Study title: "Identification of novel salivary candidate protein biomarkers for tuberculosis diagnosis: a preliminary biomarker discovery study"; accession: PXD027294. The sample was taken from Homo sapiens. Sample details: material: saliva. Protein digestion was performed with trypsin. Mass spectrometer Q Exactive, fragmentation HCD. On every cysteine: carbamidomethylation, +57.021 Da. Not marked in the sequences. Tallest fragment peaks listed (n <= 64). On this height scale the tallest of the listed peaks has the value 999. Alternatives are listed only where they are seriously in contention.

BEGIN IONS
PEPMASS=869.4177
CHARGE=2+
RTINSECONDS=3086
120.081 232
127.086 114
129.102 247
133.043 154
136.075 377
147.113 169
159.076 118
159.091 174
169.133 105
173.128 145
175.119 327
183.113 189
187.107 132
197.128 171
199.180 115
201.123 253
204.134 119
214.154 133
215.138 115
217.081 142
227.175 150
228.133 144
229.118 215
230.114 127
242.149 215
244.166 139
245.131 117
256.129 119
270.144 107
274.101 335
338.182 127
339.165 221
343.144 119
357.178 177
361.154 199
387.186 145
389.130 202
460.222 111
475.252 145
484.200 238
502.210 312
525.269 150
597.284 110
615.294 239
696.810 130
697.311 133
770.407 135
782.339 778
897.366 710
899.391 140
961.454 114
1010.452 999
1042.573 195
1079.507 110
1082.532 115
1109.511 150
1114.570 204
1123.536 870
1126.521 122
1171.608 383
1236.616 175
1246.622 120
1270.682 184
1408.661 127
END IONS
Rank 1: LDTGDIIIDGGNSEYR
Chance of being right: 99%
Mods: none; Mass error: -0.5 ppm; Cleavages seen: 10 of 15; Source protein: 6-phosphogluconate dehydrogenase, decarboxylating (PGD, P52209); Protein's organism: Homo sapiens; Observed mass: 1736.821 Da; Residues whose order the peaks leave open: L1-D2, G10-E14
Fragment matches:
m/z 1010.45: y9
m/z 1123.54: y10
m/z 782.34: y7
m/z 897.37: y8
m/z 136.08: imm. Y
m/z 274.10: int(DTG)
m/z 175.12: y1
m/z 502.21: b5
m/z 201.12: a2
m/z 615.29: b6
m/z 484.20: b5-18
m/z 229.12: b2
m/z 389.13: int(DTGD)
m/z 1236.62: y11
m/z 227.18: int(II)
m/z 387.19: b4
m/z 217.08: int(DT)
m/z 338.18: y2
m/z 1408.66: y13
m/z 159.08: int(TG)
m/z 199.18: int(II-28)
m/z 597.28: b6-18